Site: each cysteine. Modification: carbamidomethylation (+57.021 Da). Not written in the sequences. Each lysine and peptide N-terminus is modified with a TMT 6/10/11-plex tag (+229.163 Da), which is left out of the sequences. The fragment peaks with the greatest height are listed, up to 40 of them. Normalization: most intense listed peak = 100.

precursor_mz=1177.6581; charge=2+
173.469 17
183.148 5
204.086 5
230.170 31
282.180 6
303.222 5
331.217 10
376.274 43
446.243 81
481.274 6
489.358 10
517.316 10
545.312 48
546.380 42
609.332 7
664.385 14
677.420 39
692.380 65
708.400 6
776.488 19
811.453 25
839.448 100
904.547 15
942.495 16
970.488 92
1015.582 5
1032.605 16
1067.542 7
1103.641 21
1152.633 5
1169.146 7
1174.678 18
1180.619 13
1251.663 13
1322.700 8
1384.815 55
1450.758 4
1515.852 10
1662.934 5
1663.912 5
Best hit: TDVFFMPIAAQQVMGIK (probable, 90%)
Modifications: only the fixed ones | Chemical formula: C103[13C]8H178N22[15N]2O27S2 | Mass error: +3.1 ppm | Intensity explained: 96% | Bond coverage: 16 of 16 | Source protein: Elongation factor 1-alpha (CTHT_0042620, G0SAK6) | Location: 469-485 | Neutral mass: 2353.302 Da
Fragment ions:
230.170 → intact tag
282.180 → int. PIA
303.222 → a1
331.217 → b1
376.274 → y1
446.243 → b2
481.274 → int. PIAAQ
489.358 → y2
517.316 → a3
545.312 → b3
546.380 → y3
609.332 → int. PIAAQQ
664.385 → a4
677.420 → y4
692.380 → b4
776.488 → y5
811.453 → a5
839.448 → b5
904.547 → y6
942.495 → a6
970.488 → b6
1015.582 → y7-NH3
1032.605 → y7
1067.542 → b7
1103.641 → y8
1152.633 → a8
1169.146 → precursor-NH3++
1174.678 → y9
1180.619 → b8
1251.663 → b9
1322.700 → b10
1384.815 → y11
1450.758 → b11
1515.852 → y12
1662.934 → y13

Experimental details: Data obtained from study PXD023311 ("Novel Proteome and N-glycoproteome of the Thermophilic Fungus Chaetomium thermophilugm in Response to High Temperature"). Sample from Thermochaetoides thermophila. Conditions of this sample: strain: CGMCC 3.17990; material: mycelium; medium: CCM medium; time: 3 days growth; temperature: 30, 50 and 55 °C mixed in one TMT set; fraction: 10. enzyme=trypsin. The instrument was Q Exactive Plus, and the fragmentation method was HCD.